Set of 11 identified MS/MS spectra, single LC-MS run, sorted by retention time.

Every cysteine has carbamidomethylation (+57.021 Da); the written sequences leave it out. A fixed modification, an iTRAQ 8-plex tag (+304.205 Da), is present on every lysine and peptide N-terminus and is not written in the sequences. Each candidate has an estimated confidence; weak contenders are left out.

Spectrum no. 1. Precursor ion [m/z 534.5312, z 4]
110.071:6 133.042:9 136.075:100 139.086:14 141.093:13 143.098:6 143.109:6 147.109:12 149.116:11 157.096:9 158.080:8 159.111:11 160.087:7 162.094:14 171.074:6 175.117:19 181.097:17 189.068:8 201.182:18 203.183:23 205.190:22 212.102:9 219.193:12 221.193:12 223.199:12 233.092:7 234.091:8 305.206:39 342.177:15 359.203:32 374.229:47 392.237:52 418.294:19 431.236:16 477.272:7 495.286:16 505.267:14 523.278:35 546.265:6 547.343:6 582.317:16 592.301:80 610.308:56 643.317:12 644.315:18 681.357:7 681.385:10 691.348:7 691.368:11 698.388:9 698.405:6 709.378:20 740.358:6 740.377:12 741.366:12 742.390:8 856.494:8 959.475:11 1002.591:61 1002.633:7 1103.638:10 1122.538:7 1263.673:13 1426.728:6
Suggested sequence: SMSVYCTPNKPSR (99%)
Modified residues: only the fixed ones | Bonds covered: 9 of 12
Assignments:
110.071 6 ?
133.042 9 imm C(cam)
136.075 100 imm Y
139.086 14 ?
141.093 13 ?
143.098 6 ?
143.109 6 ?
147.109 12 ?
149.116 11 ?
157.096 9 ?
158.080 8 ?
159.111 11 ?
160.087 7 ?
162.094 14 ?
171.074 6 ?
175.117 19 y1
181.097 17 ?
189.068 8 ?
201.182 18 ?
203.183 23 ?
205.190 22 ?
212.102 9 internal-PN
219.193 12 ?
221.193 12 ?
223.199 12 ?
233.092 7 ?
234.091 8 ?
305.206 39 ?
342.177 15 y3-NH3
359.203 32 y3
374.229 47 ?
392.237 52 b1
418.294 19 ?
431.236 16 ?
477.272 7 ?
495.286 16 a2
505.267 14 b2-H2O
523.278 35 b2
546.265 6 ?
547.343 6 internal-NK
582.317 16 a3
592.301 80 b3-H2O
610.308 56 b3
643.317 12 ?
644.315 18 ?
681.357 7 ?
681.385 10 a4
691.348 7 ?
691.368 11 b4-H2O
698.388 9 ?
698.405 6 ?
709.378 20 b4
740.358 6 ?
740.377 12 ?
741.366 12 ?
742.390 8 ?
856.494 8 ?
959.475 11 ?
1002.591 61 y6
1002.633 7 ?
1103.638 10 y7
1122.538 7 ?
1263.673 13 y8
1426.728 6 y9

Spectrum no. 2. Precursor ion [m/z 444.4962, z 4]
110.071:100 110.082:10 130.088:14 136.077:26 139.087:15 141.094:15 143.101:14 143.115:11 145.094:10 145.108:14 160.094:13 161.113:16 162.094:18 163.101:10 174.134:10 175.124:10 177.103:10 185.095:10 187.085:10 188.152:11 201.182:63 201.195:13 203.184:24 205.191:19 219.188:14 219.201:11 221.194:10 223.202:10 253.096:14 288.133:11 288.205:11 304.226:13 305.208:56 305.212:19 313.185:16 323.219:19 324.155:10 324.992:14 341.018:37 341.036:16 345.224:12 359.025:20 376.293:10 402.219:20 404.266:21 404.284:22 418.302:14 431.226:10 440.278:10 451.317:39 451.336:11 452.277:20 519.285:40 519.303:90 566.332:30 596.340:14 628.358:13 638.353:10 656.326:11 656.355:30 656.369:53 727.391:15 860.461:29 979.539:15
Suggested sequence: VDHFGFTTDK (90%)
Modified residues: only the fixed ones | Bonds covered: 6 of 9
Assignments:
110.071 100 imm H
110.082 10 ?
130.088 14 ?
136.077 26 ?
139.087 15 ?
141.094 15 ?
143.101 14 ?
143.115 11 ?
145.094 10 ?
145.108 14 ?
160.094 13 ?
161.113 16 ?
162.094 18 ?
163.101 10 ?
174.134 10 ?
175.124 10 ?
177.103 10 ?
185.095 10 ?
187.085 10 ?
188.152 11 ?
201.182 63 ?
201.195 13 ?
203.184 24 ?
205.191 19 ?
219.188 14 ?
219.201 11 ?
221.194 10 ?
223.202 10 ?
253.096 14 ?
288.133 11 ?
288.205 11 ?
304.226 13 ?
305.208 56 ?
305.212 19 intact tag
313.185 16 ?
323.219 19 ?
324.155 10 ?
324.992 14 ?
341.018 37 ?
341.036 16 ?
345.224 12 ?
359.025 20 ?
376.293 10 a1
402.219 20 b4²⁺
404.266 21 ?
404.284 22 b1
418.302 14 ?
431.226 10 ?
440.278 10 ?
451.317 39 y1
451.336 11 ?
452.277 20 ?
519.285 40 ?
519.303 90 b2
566.332 30 ?
596.340 14 ?
628.358 13 ?
638.353 10 b3-H2O
656.326 11 ?
656.355 30 ?
656.369 53 b3
727.391 15 ?
860.461 29 b5
979.539 15 ?

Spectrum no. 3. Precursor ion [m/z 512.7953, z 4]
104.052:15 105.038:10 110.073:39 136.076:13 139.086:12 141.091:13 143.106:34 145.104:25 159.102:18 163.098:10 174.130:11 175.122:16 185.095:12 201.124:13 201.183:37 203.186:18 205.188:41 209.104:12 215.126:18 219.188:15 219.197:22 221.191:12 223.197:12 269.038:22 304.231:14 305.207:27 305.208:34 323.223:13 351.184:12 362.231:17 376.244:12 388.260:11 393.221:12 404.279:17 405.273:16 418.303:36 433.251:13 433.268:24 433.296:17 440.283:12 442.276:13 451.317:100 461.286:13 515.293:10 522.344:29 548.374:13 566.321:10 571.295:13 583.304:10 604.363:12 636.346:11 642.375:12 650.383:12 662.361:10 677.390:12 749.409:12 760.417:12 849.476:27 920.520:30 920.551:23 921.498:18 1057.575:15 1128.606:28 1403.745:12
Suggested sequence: QMLTAAHALAVDAK (99%)
Modified residues: only the fixed ones | Bonds covered: 8 of 13
Assignments:
104.052 15 imm M
105.038 10 ?
110.073 39 imm H
136.076 13 ?
139.086 12 ?
141.091 13 ?
143.106 34 ?
145.104 25 ?
159.102 18 ?
163.098 10 ?
174.130 11 ?
175.122 16 ?
185.095 12 ?
201.124 13 ?
201.183 37 ?
203.186 18 ?
205.188 41 ?
209.104 12 ?
215.126 18 ?
219.188 15 ?
219.197 22 ?
221.191 12 ?
223.197 12 ?
269.038 22 ?
304.231 14 ?
305.207 27 ?
305.208 34 intact tag
323.223 13 ?
351.184 12 ?
362.231 17 ?
376.244 12 ?
388.260 11 ?
393.221 12 internal-AHAL
404.279 17 ?
405.273 16 a1
418.303 36 ?
433.251 13 ?
433.268 24 b1
433.296 17 ?
440.283 12 ?
442.276 13 ?
451.317 100 y1
461.286 13 ?
515.293 10 ?
522.344 29 y2
548.374 13 ?
566.321 10 ?
571.295 13 ?
583.304 10 ?
604.363 12 ?
636.346 11 ?
642.375 12 ?
650.383 12 ?
662.361 10 ?
677.390 12 b3
749.409 12 ?
760.417 12 b4-H2O
849.476 27 b5
920.520 30 b6
920.551 23 y6
921.498 18 ?
1057.575 15 b7
1128.606 28 b8
1403.745 12 ?

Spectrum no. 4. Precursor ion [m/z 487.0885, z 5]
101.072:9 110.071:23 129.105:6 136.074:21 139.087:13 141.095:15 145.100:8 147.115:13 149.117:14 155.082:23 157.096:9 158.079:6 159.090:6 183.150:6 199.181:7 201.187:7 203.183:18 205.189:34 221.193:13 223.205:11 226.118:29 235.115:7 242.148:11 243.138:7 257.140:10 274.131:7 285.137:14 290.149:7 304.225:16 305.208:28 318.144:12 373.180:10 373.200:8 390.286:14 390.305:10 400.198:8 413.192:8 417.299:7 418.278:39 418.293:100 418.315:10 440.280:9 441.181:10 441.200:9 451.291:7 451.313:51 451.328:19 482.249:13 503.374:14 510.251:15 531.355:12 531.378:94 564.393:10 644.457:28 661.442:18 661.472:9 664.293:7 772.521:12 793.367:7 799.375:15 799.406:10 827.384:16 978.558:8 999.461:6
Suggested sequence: LLLQATPQFHPGYPLK (90%)
Modified residues: only the fixed ones | Bonds covered: 7 of 15
Assignments:
101.072 9 ?
110.071 23 imm H
129.105 6 ?
136.074 21 imm Y
139.087 13 ?
141.095 15 ?
145.100 8 ?
147.115 13 ?
149.117 14 ?
155.082 23 ?
157.096 9 ?
158.079 6 ?
159.090 6 ?
183.150 6 ?
199.181 7 ?
201.187 7 ?
203.183 18 ?
205.189 34 ?
221.193 13 ?
223.205 11 ?
226.118 29 ?
235.115 7 ?
242.148 11 ?
243.138 7 ?
257.140 10 ?
274.131 7 ?
285.137 14 ?
290.149 7 ?
304.225 16 ?
305.208 28 intact tag
318.144 12 internal-PGY
373.180 10 internal-PQF
373.200 8 ?
390.286 14 ?
390.305 10 a1
400.198 8 ?
413.192 8 internal-QFH
417.299 7 ?
418.278 39 ?
418.293 100 b1
418.315 10 ?
440.280 9 ?
441.181 10 ?
441.200 9 ?
451.291 7 ?
451.313 51 y1
451.328 19 ?
482.249 13 ?
503.374 14 a2
510.251 15 ?
531.355 12 ?
531.378 94 b2
564.393 10 y2
644.457 28 b3
661.442 18 y3
661.472 9 ?
664.293 7 ?
772.521 12 b4
793.367 7 ?
799.375 15 ?
799.406 10 ?
827.384 16 ?
978.558 8 ?
999.461 6 ?

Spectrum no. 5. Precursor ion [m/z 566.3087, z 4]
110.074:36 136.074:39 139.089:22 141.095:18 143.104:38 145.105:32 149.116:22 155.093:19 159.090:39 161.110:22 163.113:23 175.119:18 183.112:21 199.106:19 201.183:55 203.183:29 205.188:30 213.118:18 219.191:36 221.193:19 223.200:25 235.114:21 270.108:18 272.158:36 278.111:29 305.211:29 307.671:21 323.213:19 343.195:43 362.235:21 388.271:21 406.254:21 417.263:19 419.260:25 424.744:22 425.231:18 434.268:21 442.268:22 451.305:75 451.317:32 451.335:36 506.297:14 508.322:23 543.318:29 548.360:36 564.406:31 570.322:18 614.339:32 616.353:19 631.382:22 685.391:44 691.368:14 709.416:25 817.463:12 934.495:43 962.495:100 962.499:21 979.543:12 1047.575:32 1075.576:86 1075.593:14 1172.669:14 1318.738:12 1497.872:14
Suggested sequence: THAAYNLLFFASGGGK (90%)
Modified residues: only the fixed ones | Bonds covered: 7 of 15
Assignments:
110.074 36 imm H
136.074 39 imm Y
139.089 22 ?
141.095 18 ?
143.104 38 ?
145.105 32 ?
149.116 22 ?
155.093 19 ?
159.090 39 ?
161.110 22 ?
163.113 23 ?
175.119 18 ?
183.112 21 ?
199.106 19 ?
201.183 55 ?
203.183 29 ?
205.188 30 ?
213.118 18 ?
219.191 36 ?
221.193 19 ?
223.200 25 ?
235.114 21 ?
270.108 18 ?
272.158 36 ?
278.111 29 ?
305.211 29 intact tag
307.671 21 ?
323.213 19 ?
343.195 43 b4²⁺
362.235 21 ?
388.271 21 ?
406.254 21 b1
417.263 19 ?
419.260 25 ?
424.744 22 ?
425.231 18 ?
434.268 21 ?
442.268 22 ?
451.305 75 ?
451.317 32 y1
451.335 36 ?
506.297 14 ?
508.322 23 ?
543.318 29 b2
548.360 36 ?
564.406 31 ?
570.322 18 ?
614.339 32 ?
616.353 19 ?
631.382 22 ?
685.391 44 b4
691.368 14 ?
709.416 25 y5
817.463 12 ?
934.495 43 ?
962.495 100 ?
962.499 21 b6
979.543 12 ?
1047.575 32 ?
1075.576 86 b7
1075.593 14 ?
1172.669 14 ?
1318.738 12 ?
1497.872 14 ?

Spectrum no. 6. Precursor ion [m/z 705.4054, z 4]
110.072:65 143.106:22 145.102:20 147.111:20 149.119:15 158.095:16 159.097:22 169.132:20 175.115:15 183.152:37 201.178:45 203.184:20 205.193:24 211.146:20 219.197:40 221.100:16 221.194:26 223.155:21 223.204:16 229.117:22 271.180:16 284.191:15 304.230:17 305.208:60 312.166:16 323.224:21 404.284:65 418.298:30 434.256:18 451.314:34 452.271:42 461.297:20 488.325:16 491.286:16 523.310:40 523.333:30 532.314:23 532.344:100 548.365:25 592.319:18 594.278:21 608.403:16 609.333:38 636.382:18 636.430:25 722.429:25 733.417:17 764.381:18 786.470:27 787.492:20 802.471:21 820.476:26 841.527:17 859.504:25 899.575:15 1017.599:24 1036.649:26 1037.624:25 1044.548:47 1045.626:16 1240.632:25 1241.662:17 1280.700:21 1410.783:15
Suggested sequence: FALPSPQHILGLPVGQHIYLSAR (90%)
Modified residues: only the fixed ones | Bonds covered: 9 of 22
Assignments:
110.072 65 imm H
143.106 22 ?
145.102 20 ?
147.111 20 ?
149.119 15 ?
158.095 16 y1-NH3
159.097 22 ?
169.132 20 ?
175.115 15 y1
183.152 37 ?
201.178 45 ?
203.184 20 ?
205.193 24 ?
211.146 20 ?
219.197 40 ?
221.100 16 ?
221.194 26 ?
223.155 21 ?
223.204 16 ?
229.117 22 ?
271.180 16 ?
284.191 15 ?
304.230 17 ?
305.208 60 intact tag
312.166 16 ?
323.224 21 ?
404.284 65 ?
418.298 30 ?
434.256 18 ?
451.314 34 ?
452.271 42 b1
461.297 20 ?
488.325 16 ?
491.286 16 ?
523.310 40 b2
523.333 30 ?
532.314 23 ?
532.344 100 ?
548.365 25 ?
592.319 18 y5-NH3
594.278 21 ?
608.403 16 a3
609.333 38 y5
636.382 18 ?
636.430 25 ?
722.429 25 y6
733.417 17 b11²⁺
764.381 18 ?
786.470 27 ?
787.492 20 ?
802.471 21 b5-H2O
820.476 26 b5
841.527 17 ?
859.504 25 ?
899.575 15 ?
1017.599 24 ?
1036.649 26 ?
1037.624 25 ?
1044.548 47 y9
1045.626 16 ?
1240.632 25 ?
1241.662 17 ?
1280.700 21 ?
1410.783 15 y13

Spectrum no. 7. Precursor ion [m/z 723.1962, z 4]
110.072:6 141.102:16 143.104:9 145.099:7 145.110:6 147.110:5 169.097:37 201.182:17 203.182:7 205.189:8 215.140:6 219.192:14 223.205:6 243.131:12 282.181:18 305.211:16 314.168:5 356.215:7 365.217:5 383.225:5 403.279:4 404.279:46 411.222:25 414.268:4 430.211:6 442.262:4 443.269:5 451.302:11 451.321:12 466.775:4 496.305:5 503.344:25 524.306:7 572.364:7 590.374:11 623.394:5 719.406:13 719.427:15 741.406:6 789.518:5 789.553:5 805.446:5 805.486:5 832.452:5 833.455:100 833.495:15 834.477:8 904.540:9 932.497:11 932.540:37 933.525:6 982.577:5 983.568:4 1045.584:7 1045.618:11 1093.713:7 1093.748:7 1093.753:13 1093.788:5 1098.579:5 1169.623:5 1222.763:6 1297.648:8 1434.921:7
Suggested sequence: VVSENVIPALELVEPIKK (99%)
Modified residues: only the fixed ones | Bonds covered: 9 of 17
Assignments:
110.072 6 ?
141.102 16 ?
143.104 9 ?
145.099 7 ?
145.110 6 ?
147.110 5 ?
169.097 37 ?
201.182 17 ?
203.182 7 ?
205.189 8 ?
215.140 6 ?
219.192 14 ?
223.205 6 ?
243.131 12 ?
282.181 18 internal-IPA
305.211 16 intact tag
314.168 5 internal-ALE
356.215 7 internal-LEL
365.217 5 ?
383.225 5 ?
403.279 4 ?
404.279 46 b1
411.222 25 internal-PALE
414.268 4 ?
430.211 6 ?
442.262 4 ?
443.269 5 ?
451.302 11 ?
451.321 12 y1
466.775 4 ?
496.305 5 ?
503.344 25 b2
524.306 7 internal-PALEL
572.364 7 b3-H2O
590.374 11 b3
623.394 5 ?
719.406 13 ?
719.427 15 b4
741.406 6 ?
789.518 5 ?
789.553 5 ?
805.446 5 ?
805.486 5 ?
832.452 5 ?
833.455 100 b5
833.495 15 ?
834.477 8 ?
904.540 9 a6
932.497 11 ?
932.540 37 b6
933.525 6 ?
982.577 5 ?
983.568 4 ?
1045.584 7 ?
1045.618 11 b7
1093.713 7 ?
1093.748 7 ?
1093.753 13 y4
1093.788 5 ?
1098.579 5 ?
1169.623 5 ?
1222.763 6 ?
1297.648 8 ?
1434.921 7 ?

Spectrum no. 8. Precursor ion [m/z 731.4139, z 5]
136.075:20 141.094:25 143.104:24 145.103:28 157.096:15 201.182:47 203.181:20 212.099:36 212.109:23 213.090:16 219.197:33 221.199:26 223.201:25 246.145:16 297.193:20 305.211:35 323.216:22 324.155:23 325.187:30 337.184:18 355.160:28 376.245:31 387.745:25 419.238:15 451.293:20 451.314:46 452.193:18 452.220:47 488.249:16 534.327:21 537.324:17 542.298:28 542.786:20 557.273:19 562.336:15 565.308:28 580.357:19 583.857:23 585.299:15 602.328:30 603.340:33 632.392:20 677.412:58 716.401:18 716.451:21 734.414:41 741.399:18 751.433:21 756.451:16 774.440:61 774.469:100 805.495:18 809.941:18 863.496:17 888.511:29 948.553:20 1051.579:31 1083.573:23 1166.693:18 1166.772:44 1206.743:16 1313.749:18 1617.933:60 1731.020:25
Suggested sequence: ASASLKPPAADLFTSVLPNIYNPPEK (90%)
Modified residues: only the fixed ones | Bonds covered: 12 of 25
Assignments:
136.075 20 imm Y
141.094 25 ?
143.104 24 ?
145.103 28 ?
157.096 15 ?
201.182 47 ?
203.181 20 ?
212.099 36 ?
212.109 23 ?
213.090 16 ?
219.197 33 ?
221.199 26 ?
223.201 25 ?
246.145 16 ?
297.193 20 ?
305.211 35 intact tag
323.216 22 ?
324.155 23 internal-PPE
325.187 30 internal-LPN
337.184 18 internal-PPAA
355.160 28 internal-PAAD
376.245 31 b1
387.745 25 ?
419.238 15 ?
451.293 20 ?
451.314 46 y1
452.193 18 ?
452.220 47 ?
488.249 16 internal-PNIY
534.327 21 b3
537.324 17 ?
542.298 28 ?
542.786 20 ?
557.273 19 ?
562.336 15 ?
565.308 28 ?
580.357 19 y2
583.857 23 ?
585.299 15 ?
602.328 30 ?
603.340 33 b4-H2O
632.392 20 b7²⁺
677.412 58 y3
716.401 18 ?
716.451 21 b9²⁺
734.414 41 ?
741.399 18 ?
751.433 21 ?
756.451 16 y4-H2O
774.440 61 ?
774.469 100 y4
805.495 18 ?
809.941 18 ?
863.496 17 ?
888.511 29 y5
948.553 20 ?
1051.579 31 y6
1083.573 23 ?
1166.693 18 ?
1166.772 44 ?
1206.743 16 ?
1313.749 18 ?
1617.933 60 b11
1731.020 25 b12

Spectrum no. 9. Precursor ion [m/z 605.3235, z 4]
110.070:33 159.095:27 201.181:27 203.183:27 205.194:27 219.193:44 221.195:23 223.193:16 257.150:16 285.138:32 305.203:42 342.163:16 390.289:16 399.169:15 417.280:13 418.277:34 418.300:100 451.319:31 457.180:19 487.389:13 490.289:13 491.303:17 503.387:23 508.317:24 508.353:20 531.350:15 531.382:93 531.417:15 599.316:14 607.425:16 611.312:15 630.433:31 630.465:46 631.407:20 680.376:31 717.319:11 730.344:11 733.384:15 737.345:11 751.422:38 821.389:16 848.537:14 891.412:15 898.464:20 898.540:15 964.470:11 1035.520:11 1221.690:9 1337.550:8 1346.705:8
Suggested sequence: LLVFATDDGFHFAGDGK (90%)
Modified residues: only the fixed ones | Bonds covered: 7 of 16
Assignments:
110.070 33 imm H
159.095 27 ?
201.181 27 ?
203.183 27 ?
205.194 27 ?
219.193 44 ?
221.195 23 ?
223.193 16 ?
257.150 16 ?
285.138 32 ?
305.203 42 ?
342.163 16 ?
390.289 16 ?
399.169 15 ?
417.280 13 ?
418.277 34 ?
418.300 100 b1
451.319 31 y1
457.180 19 internal-DGFH
487.389 13 ?
490.289 13 ?
491.303 17 ?
503.387 23 a2
508.317 24 ?
508.353 20 ?
531.350 15 ?
531.382 93 b2
531.417 15 ?
599.316 14 ?
607.425 16 ?
611.312 15 y9-H2O²⁺
630.433 31 ?
630.465 46 ?
631.407 20 ?
680.376 31 y4
717.319 11 ?
730.344 11 ?
733.384 15 ?
737.345 11 ?
751.422 38 y5
821.389 16 y13²⁺
848.537 14 ?
891.412 15 ?
898.464 20 b14²⁺
898.540 15 ?
964.470 11 ?
1035.520 11 ?
1221.690 9 ?
1337.550 8 ?
1346.705 8 ?

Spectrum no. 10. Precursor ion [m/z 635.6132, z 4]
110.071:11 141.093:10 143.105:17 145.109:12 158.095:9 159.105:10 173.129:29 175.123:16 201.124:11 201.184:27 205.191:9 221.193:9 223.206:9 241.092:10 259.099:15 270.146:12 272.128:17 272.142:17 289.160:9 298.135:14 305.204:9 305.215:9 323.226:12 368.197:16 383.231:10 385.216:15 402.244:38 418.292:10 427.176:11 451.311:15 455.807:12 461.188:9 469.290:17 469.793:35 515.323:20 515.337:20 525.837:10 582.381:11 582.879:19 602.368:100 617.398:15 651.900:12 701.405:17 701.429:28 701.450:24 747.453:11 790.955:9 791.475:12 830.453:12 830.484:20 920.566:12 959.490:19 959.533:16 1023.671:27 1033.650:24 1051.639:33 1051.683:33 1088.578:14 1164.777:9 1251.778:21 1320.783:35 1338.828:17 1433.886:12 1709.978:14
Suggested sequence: KNSLISSLEEEVSILNR (99%)
Modified residues: only the fixed ones | Bonds covered: 14 of 16
Assignments:
110.071 11 ?
141.093 10 ?
143.105 17 ?
145.109 12 ?
158.095 9 y1-NH3
159.105 10 ?
173.129 29 internal-SL-CO
175.123 16 y1
201.124 11 internal-SL
201.184 27 ?
205.191 9 ?
221.193 9 ?
223.206 9 ?
241.092 10 ?
259.099 15 ?
270.146 12 ?
272.128 17 ?
272.142 17 y2-NH3
289.160 9 y2
298.135 14 ?
305.204 9 ?
305.215 9 intact tag
323.226 12 ?
368.197 16 ?
383.231 10 ?
385.216 15 y3-NH3
402.244 38 y3
418.292 10 ?
427.176 11 ?
451.311 15 ?
455.807 12 ?
461.188 9 ?
469.290 17 ?
469.793 35 b3²⁺
515.323 20 ?
515.337 20 y4
525.837 10 ?
582.381 11 ?
582.879 19 b5²⁺
602.368 100 y5
617.398 15 b6-H2O²⁺
651.900 12 ?
701.405 17 ?
701.429 28 y6
701.450 24 ?
747.453 11 ?
790.955 9 ?
791.475 12 ?
830.453 12 ?
830.484 20 y7
920.566 12 b3-H2O
959.490 19 ?
959.533 16 y8
1023.671 27 ?
1033.650 24 b4-H2O
1051.639 33 ?
1051.683 33 b4
1088.578 14 y9
1164.777 9 b5
1251.778 21 b6
1320.783 35 ?
1338.828 17 b7
1433.886 12 b8-H2O
1709.978 14 b10

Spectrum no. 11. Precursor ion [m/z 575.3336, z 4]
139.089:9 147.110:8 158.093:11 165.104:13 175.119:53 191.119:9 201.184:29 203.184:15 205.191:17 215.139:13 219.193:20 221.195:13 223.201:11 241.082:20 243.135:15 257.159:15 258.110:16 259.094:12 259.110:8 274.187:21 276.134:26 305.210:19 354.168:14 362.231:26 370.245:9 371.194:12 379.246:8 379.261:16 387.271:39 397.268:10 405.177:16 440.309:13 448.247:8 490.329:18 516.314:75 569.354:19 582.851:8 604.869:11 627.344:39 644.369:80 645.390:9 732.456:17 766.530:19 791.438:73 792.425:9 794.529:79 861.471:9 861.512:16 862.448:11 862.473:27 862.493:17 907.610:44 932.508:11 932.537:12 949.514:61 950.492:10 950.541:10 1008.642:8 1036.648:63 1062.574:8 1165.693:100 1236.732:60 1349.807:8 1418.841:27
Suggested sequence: GKIEEALSAFQELVR (99%)
Modified residues: only the fixed ones | Bonds covered: 14 of 14
Assignments:
139.089 9 ?
147.110 8 ?
158.093 11 y1-NH3
165.104 13 ?
175.119 53 y1
191.119 9 ?
201.184 29 ?
203.184 15 ?
205.191 17 ?
215.139 13 ?
219.193 20 ?
221.195 13 ?
223.201 11 ?
241.082 20 ?
243.135 15 ?
257.159 15 y2-NH3
258.110 16 ?
259.094 12 ?
259.110 8 ?
274.187 21 y2
276.134 26 internal-FQ
305.210 19 intact tag
354.168 14 ?
362.231 26 b1
370.245 9 y3-NH3
371.194 12 ?
379.246 8 ?
379.261 16 ?
387.271 39 y3
397.268 10 ?
405.177 16 internal-FQE
440.309 13 ?
448.247 8 ?
490.329 18 ?
516.314 75 y4
569.354 19 ?
582.851 8 ?
604.869 11 ?
627.344 39 y5-NH3
644.369 80 y5
645.390 9 ?
732.456 17 ?
766.530 19 a2
791.438 73 y6
792.425 9 ?
794.529 79 b2
861.471 9 ?
861.512 16 ?
862.448 11 ?
862.473 27 y7
862.493 17 ?
907.610 44 b3
932.508 11 ?
932.537 12 ?
949.514 61 y8
950.492 10 ?
950.541 10 ?
1008.642 8 ?
1036.648 63 b4
1062.574 8 y9
1165.693 100 b5
1236.732 60 b6
1349.807 8 b7
1418.841 27 b8-H2O

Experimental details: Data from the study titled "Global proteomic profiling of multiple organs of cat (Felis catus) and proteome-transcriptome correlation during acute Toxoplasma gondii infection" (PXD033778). Species: Felis catus. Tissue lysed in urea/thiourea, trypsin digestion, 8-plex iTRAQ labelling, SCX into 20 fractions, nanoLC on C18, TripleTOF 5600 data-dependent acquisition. Recorded for this sample: time: 7 days post-infection. The protein sample was treated with trypsin for digestion. Instrument of acquisition: TripleTOF 5600.